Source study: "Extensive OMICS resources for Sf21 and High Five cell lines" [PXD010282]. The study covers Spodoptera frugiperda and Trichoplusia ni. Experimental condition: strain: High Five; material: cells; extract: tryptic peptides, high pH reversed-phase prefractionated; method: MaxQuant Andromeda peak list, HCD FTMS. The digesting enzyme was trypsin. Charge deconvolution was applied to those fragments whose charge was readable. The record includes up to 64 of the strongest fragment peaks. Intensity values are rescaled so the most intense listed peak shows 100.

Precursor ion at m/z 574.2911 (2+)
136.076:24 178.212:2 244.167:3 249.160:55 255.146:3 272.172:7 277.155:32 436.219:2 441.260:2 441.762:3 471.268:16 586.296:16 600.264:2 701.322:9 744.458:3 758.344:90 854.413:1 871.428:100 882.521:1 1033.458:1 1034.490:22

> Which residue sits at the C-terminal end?
Arginine, i.e. R.

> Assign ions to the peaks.
- 272.172: y2
- 471.268: y4
- 586.296: y5
- 701.322: y6
- 758.344: y7
- 871.428: y8
- 436.219: y8(2+)
- 1034.490: y9
- 277.155: b2
- 255.146: y2-NH3
- 249.160: a2
- 136.076: immonium Y

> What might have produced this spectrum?
IYIGDDAQPR
Confidence in the match: 0.99

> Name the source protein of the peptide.
Uncharacterized protein LOC113499599 (LOC113499599, A0A7E5W5F9, Trichoplusia ni), residues 166 to 175.

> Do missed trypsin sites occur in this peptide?
No.

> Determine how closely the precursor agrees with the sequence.
The deviation from the calculated m/z of 574.2907 is +0.6 ppm.

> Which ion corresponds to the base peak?
Ion: y8. m/z: 871.428. Corresponds to the last 8 residues (IGDDAQPR), charge 1+.